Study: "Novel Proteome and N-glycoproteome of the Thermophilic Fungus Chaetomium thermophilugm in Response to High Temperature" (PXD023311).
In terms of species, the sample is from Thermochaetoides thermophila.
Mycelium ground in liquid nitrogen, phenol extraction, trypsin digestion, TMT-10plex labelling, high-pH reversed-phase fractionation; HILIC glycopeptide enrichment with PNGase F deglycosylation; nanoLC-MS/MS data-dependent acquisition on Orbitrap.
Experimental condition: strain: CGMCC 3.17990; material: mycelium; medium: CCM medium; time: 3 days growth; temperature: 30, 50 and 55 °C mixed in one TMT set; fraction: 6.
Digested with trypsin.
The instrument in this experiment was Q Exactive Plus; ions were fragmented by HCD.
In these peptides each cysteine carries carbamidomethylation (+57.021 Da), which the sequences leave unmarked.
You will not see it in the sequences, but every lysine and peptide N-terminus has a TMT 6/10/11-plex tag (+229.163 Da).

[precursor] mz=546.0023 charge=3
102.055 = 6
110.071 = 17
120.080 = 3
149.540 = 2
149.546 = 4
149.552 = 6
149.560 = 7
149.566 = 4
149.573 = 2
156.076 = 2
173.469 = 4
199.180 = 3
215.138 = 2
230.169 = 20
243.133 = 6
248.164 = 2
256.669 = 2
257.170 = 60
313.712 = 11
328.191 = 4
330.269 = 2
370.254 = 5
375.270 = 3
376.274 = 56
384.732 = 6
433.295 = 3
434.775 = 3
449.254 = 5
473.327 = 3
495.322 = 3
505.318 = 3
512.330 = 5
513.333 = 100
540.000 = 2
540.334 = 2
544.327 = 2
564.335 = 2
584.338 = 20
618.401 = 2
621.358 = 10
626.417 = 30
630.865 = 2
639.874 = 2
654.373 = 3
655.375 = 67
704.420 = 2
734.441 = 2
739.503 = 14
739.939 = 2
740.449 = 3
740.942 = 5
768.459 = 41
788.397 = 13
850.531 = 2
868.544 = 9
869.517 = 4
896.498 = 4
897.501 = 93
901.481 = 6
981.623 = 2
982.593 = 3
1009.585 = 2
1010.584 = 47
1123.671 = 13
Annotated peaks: y1 at 376.274, y2 at 513.333, y2^2 at 257.170, y3 at 626.417, y3^2 at 313.712, y4 at 739.503, y4^2 at 370.254, y5 at 868.544, y5^2 at 434.775, y6 at 981.623, b3 at 584.338, b4 at 655.375, b5 at 768.459, b6 at 897.501, b7 at 1010.584, b8 at 1123.671, b9^2 at 630.865, y2-H2O at 495.322, y5-H2O at 850.531, a7 at 982.593, parent-H2O^3 at 540.000, int(IE-CO) at 215.138, int(IE) at 243.133, E immonium at 102.055, H immonium at 110.071, tag ion at 230.169, parent-H2O^3+i at 540.334
Candidates, best first:
#1 PWAAIELIHK: 99%
Error: -3.9 ppm; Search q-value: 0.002; Protein match: NADH-ubiquinone oxidoreductase-like protein (CTHT_0026400, G0S6J1); Observed mass: 1634.985 Da; Residues the ladder does not order: P1-A3